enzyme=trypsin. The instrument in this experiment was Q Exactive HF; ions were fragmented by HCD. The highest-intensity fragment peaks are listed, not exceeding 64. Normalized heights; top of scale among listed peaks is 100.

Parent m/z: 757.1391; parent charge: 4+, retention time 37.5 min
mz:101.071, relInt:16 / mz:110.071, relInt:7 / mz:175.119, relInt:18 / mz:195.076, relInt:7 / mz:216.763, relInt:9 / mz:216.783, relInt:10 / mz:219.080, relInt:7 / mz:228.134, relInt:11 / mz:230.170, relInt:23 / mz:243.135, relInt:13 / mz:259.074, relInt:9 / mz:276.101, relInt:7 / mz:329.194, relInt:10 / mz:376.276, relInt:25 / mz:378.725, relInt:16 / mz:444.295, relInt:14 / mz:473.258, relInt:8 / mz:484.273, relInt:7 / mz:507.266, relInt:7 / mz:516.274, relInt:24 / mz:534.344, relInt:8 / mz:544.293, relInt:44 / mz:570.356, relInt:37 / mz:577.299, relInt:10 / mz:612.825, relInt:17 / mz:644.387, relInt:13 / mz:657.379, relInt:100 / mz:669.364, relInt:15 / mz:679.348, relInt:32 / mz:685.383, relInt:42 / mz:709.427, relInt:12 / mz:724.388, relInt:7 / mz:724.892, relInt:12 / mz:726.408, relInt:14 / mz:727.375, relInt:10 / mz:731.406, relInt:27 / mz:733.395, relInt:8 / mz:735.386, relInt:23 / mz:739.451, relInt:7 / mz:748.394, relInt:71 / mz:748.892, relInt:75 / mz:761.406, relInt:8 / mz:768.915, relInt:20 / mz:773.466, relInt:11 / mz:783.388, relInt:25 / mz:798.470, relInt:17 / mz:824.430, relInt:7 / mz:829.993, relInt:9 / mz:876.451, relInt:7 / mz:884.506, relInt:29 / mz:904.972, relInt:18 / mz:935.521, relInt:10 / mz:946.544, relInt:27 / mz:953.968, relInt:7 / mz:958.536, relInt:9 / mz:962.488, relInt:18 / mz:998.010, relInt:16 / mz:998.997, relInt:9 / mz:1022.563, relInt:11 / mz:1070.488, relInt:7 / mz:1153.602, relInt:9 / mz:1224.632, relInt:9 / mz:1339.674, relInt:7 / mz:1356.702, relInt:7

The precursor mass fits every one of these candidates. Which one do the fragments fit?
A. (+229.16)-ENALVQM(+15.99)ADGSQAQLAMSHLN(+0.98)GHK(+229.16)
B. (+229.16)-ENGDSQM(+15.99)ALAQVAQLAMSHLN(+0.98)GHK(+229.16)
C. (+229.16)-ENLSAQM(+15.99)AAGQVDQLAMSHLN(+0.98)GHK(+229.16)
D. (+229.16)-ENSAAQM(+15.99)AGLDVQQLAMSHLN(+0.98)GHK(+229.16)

Best fit: A
b and y ions with a match: 21 for A, 14 for B, 13 for C and 13 for D.

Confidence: near certain, 99%
Explained peaks: y1 +K(+229.16) (376.276); y3 +GH (570.356); y4 +N(+0.98) (685.383); y5 +L (798.470); y6 +H (935.521); y7 +S (1022.563); y8 +M (1153.602); y8 2+ (577.299); y9 +A (1224.632); y9 2+ (612.825); y10 2+ +L (669.364); y11 2+ +Q (733.395); y12 2+ +A (768.915); y14 2+ +SQ (876.451); y15 2+ +G (904.972); y16 2+ +D (962.488); y17 2+ +A (998.010); b2 +(+229.16)-EN (473.258); b3 +A (544.293); b4 +L (657.379); b6 +VQ (884.506); y11-H2O 2+ (724.388); y11-NH3 2+ (724.892); y13-NH3 2+ (824.430); y16-NH3 2+ (953.968); int M(+15.99)A (219.080); int VQ (228.134); int QM(+15.99) (276.101); imm. Q (101.071); imm. H (110.071); tag ion (230.170)